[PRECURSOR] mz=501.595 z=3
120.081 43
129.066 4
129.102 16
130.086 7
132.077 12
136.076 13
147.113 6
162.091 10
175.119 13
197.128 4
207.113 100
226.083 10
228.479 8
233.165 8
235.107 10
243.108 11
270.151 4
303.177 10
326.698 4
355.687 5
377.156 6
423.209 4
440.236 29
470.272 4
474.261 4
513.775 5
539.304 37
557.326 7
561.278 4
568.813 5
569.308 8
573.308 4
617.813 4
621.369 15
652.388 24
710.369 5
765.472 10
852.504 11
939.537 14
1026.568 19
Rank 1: SFNQSSSLIVHQR (99%)
Modifications: none
Chemical formula: C64H103N21O21
Explained intensity: 69%
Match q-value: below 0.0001
Protein match: Zinc finger and SCAN domain-containing protein 32 (ZSCAN32, Q9NX65)
Protein positions: 585-597
Taxon: Homo sapiens
Order not shown by the fragments: S1-F2, N3-Q4
Annotated peaks:
- immonium F, 120.081
- y1, 175.119
- a2, 207.113
- b2, 235.107
- internal NQ, 243.108
- y2, 303.177
- y5^2, 326.698
- y3-NH3, 423.209
- y3, 440.236
- y8^2, 470.272
- y4, 539.304
- y10-H2O^2, 568.813
- y10-NH3^2, 569.308
- y5, 652.388
- y6, 765.472
- y7, 852.504
- y8, 939.537
- y9, 1026.568

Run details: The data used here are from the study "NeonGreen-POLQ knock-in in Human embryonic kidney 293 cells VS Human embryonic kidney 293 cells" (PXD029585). organism=Homo sapiens. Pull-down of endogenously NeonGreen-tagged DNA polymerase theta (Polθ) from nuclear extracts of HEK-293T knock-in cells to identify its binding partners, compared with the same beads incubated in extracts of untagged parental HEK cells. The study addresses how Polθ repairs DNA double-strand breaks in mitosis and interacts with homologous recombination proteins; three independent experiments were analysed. Sample details: strain: HEK-293T; material: nuclear extract; extract: mNeonGreen-Trap immunoprecipitation. The proteins underwent trypsin digestion. For these measurements the instrument was Orbitrap Exploris 480 and fragmentation was done by HCD.